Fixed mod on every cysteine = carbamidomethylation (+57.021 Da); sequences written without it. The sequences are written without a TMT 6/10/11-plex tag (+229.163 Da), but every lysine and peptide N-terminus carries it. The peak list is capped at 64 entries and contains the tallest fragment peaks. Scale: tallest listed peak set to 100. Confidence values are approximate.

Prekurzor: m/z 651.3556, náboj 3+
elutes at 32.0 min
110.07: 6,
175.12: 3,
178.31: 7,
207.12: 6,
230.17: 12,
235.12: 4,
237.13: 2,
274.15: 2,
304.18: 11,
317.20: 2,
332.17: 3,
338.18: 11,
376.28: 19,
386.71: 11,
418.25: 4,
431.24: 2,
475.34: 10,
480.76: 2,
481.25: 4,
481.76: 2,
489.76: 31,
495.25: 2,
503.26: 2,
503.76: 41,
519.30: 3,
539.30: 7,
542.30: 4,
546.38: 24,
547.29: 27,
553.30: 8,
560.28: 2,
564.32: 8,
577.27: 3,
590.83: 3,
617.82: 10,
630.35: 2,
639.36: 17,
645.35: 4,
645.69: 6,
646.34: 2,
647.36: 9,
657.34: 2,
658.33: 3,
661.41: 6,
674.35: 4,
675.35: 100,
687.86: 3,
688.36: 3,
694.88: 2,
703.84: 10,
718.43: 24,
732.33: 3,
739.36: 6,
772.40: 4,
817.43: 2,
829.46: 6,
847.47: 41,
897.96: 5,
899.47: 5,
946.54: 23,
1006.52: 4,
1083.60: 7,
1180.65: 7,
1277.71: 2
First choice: STEQPPHVEGDAVK (99%)
PTMs: only the fixed ones | Calculated monoisotopic mass: 1951.0417 Da | Precursor error: +1.7 ppm | Intensity explained: 78% | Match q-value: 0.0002 | Precursor neutral mass: 1951.045 Da
Peak annotations:
- b4, 675.35
- y6, 847.47
- b7^2, 503.76
- b3, 547.29
- y5, 718.43
- y3, 546.38
- y7, 946.54
- y1, 376.28
- y10^2, 639.36
- intact tag, 230.17
- y2, 475.34
- b11^2, 703.84
- b9^2, 617.82
- a4, 647.36
- b8^2, 553.30
- y8, 1083.60
- y9, 1180.65
- imm(H), 110.07
- int. PH-CO, 207.12
- y4, 661.41
- precursor-NH3^3, 645.69
- y6-H2O, 829.46
- b12^2, 739.36
- y8^2, 542.30
- b2, 418.25
- b5, 772.40
- precursor-H2O^3, 645.35
- b7, 1006.52
- int. PH, 235.12
- y9^2, 590.83
- int. PPH, 332.17
- a3, 519.30
- b4-NH3, 658.33
- int. PPHV, 431.24
- y10, 1277.71
- b4-H2O, 657.34
- int. HV, 237.13
- b1, 317.20
- y10-H2O^2, 630.35
- int. PPHVE, 560.28
- y11-NH3^2, 694.88

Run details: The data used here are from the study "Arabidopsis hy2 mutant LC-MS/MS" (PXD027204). Origin (species): Arabidopsis thaliana. The sample: strain: Col-4; material: seedlings; genotype: wild type; medium: half-strength Murashige and Skoog, 1% sucrose, agar; fraction: 5. Enzyme used for proteolysis: trypsin. Spectra were acquired by HCD fragmentation; the instrument was Orbitrap Fusion Lumos.